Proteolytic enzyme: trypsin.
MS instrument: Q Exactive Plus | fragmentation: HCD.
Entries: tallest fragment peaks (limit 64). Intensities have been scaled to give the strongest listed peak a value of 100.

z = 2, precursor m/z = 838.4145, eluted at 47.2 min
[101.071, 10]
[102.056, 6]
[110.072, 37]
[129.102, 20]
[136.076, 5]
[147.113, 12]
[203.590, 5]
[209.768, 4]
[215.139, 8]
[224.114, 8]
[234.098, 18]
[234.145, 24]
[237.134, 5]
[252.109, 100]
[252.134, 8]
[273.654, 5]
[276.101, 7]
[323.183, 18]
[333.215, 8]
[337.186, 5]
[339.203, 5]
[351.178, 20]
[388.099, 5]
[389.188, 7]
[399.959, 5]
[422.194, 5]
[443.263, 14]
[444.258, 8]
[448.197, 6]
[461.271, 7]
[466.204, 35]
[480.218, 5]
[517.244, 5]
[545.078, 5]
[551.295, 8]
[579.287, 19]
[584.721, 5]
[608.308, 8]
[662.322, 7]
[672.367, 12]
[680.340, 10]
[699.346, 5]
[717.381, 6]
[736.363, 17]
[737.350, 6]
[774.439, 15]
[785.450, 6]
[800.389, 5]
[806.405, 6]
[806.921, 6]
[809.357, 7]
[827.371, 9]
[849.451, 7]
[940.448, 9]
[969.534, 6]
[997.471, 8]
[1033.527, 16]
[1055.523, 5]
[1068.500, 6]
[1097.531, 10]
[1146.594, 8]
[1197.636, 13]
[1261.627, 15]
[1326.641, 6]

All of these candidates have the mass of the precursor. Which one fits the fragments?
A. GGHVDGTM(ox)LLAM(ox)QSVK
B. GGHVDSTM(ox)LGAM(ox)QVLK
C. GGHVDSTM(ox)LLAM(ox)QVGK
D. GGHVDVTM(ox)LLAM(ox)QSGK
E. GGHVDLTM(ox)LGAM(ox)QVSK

Final answer: E, GGHVDLTM(ox)LGAM(ox)QVSK. For the b and y ions, the match counts are 9 for A, 4 for B, 4 for C, 4 for D and 17 for E.

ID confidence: very strong
Peak identities: 101.07: imm(Q), 110.07: imm(H), 129.10: y1-H2O, 147.11: y1, 215.14: int. LT, 224.11: a3, 234.10: b3-H2O, 234.15: y2, 237.13: int. HV, 252.11: b3, 276.10: int. M(ox)Q, 323.18: a4, 333.22: y3, 351.18: b4, 389.19: int. M(ox)LGA, 443.26: y4-H2O, 448.20: b5-H2O, 461.27: y4, 466.20: b5, 551.30: a6, 579.29: b6, 608.31: y5, 662.32: b7-H2O, 672.37: y7-CH4SO, 680.34: b7, 736.36: y7, 785.45: y8-CH4SO, 809.36: b8-H2O, 827.37: b8, 849.45: y8, 940.45: b9, 997.47: b10, 1033.53: y10-CH4SO, 1068.50: b11, 1097.53: y10